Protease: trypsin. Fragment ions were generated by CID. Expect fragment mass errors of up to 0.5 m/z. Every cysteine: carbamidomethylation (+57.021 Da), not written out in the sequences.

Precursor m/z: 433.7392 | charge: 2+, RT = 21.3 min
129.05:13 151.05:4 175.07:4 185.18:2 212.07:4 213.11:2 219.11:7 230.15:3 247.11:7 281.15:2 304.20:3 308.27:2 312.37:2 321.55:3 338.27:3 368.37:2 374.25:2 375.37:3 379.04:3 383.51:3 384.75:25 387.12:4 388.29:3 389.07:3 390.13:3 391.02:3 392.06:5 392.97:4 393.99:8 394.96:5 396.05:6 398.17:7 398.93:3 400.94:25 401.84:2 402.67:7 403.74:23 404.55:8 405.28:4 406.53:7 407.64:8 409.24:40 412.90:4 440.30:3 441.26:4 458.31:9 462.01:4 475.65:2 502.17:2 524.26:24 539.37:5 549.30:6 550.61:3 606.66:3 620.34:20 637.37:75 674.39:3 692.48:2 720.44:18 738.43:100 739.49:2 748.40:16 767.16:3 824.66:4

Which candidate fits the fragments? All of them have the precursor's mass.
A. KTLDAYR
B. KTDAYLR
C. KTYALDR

Candidate A: KTLDAYR. Matching the b and y ions to the spectrum gives 9 for A, 5 for B and 6 for C.

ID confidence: 99%
Interpreted peaks:
738.43  y6
637.37  y5
409.24  y3
524.26  y4
620.34  y5-NH3
720.44  y6-H2O
458.31  b4
441.26  b4-NH3
175.07  y1
674.39  b6-H2O
338.27  y2
230.15  b2
440.30  b4-H2O
739.49  y6 isotope
692.48  b6